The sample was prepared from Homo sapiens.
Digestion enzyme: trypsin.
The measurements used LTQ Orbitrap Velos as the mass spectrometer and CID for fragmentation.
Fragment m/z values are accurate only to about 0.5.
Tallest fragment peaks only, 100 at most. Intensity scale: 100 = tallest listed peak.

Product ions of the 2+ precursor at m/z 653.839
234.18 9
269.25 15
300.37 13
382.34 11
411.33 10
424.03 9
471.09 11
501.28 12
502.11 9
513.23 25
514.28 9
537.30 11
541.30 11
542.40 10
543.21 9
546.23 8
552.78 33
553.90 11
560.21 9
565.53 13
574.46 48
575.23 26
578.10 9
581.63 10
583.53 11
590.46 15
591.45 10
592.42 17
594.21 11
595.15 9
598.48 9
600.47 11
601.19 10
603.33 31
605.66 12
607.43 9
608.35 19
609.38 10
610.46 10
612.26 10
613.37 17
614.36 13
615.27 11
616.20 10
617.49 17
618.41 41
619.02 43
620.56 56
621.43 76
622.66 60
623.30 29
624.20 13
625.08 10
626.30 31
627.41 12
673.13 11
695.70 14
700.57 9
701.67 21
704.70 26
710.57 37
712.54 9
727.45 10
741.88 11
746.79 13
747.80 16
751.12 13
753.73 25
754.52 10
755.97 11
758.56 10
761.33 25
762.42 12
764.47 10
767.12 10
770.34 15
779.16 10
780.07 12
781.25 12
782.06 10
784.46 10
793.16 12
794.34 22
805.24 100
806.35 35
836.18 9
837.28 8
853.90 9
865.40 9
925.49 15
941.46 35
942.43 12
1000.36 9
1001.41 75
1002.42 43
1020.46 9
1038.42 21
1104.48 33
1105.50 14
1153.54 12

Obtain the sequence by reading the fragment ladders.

The 2+ precursor at m/z 653.839 corresponds to a neutral mass of 1305.663 Da.

Beginning at water plus a proton (19.018), read the y ions from the C-terminus:
y2 269.25: +250.23 = a gap consistent with H + L/I, or S + Y
y3 382.34: +113.09 = L/I
y4 513.23: +130.89 = M
y6 805.24: +292.01 = a gap consistent with E + Y
y? 941.46: +136.22 = a gap (residues unknown)
y? 1104.48: +163.02 = Y
Last y -> MH+ (whole peptide): 202.19 = a gap consistent with A + M, or D + S, or T + T

The b ladder begins at 1.007 (a proton) and is read from the N-terminus:
b? 794.34: +793.33 = a gap (residues unknown)
b? 1038.42: +244.08 = a gap consistent with D + E, or F + P, or L/I + M, or M(+15.99) + P
Step from the final b ion to the whole peptide (MH+ - H2O): 250.24 = a gap consistent with H + L/I, or S + Y

Partial sequence: {202.19}Y{136.22}{292.01}ML{250.23}. L = Leu or Ile.

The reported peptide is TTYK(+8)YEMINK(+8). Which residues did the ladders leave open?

Gap 202.19 -> TT (202.095)
Gap 136.22 -> K(+8) (136.109)
Gap 292.01 -> YE (292.106)
Gap 250.23 -> NK(+8) (250.152)
The peptide's calculated mass is 1305.661 Da.

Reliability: 0.99
Ion assignments:
269.25 y2
382.34 y3
513.23 y4
805.24 y6
941.46 y7
1104.48 y8
552.78 y8++
603.33 y9++
794.34 b6
1038.42 b8
1020.46 b8-H2O
514.28 y4 13C
806.35 y6 13C
942.43 y7 13C
1105.50 y8 13C